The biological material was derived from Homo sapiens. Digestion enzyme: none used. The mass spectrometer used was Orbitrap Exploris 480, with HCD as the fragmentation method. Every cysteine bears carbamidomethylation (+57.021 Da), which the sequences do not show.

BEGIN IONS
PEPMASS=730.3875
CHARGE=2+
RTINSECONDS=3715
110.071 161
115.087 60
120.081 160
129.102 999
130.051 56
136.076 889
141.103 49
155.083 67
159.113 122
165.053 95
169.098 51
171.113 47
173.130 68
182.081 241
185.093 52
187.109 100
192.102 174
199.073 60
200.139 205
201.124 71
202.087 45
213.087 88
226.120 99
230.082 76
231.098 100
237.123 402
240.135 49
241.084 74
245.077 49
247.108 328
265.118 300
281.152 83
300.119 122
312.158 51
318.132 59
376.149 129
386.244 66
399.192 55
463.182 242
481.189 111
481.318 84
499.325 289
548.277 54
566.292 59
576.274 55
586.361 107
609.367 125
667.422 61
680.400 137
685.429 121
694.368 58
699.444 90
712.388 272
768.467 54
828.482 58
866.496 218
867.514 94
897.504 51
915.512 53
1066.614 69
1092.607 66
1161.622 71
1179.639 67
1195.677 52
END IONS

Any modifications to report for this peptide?
No modifications to list.

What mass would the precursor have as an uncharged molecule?
(m/z − 1.00728) × 2 = 1458.760 Da.

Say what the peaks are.
imm. Y at 136.076, internal SV-CO at 159.113, internal SV-H2O at 169.098, internal VA at 171.113, internal SI-CO at 173.130, y1 at 182.081, internal SV at 187.109, internal AK at 200.139, internal SI at 201.124, internal TE-H2O at 213.087, internal TE at 231.098, a2 at 237.123, b2-H2O at 247.108, b2 at 265.118, y2 at 281.152, internal TES-H2O at 300.119, internal TES at 318.132, b3-H2O at 376.149, internal SVAK at 386.244, b4-H2O at 463.182, b4 at 481.189, b5-H2O at 576.274, y5 at 609.367, y6 at 680.400, y8 at 866.496, y10 at 1066.614, b10 at 1092.607, b11-H2O at 1161.622, b11 at 1179.639, y11 at 1195.677

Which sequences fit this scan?
- YTESISVAKISVY (high)

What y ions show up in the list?
y1, y2, y5, y6, y8, y10 and y11.

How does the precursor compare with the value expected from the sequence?
Computed m/z 730.3876, giving -0.1 ppm error.

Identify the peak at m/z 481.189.
The peak at m/z 481.189 belongs to b4, i.e. the first 4 residues (YTES), charge 1+.

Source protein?
Sialidase-1 (NEU1, Q99519), residues 400 to 412.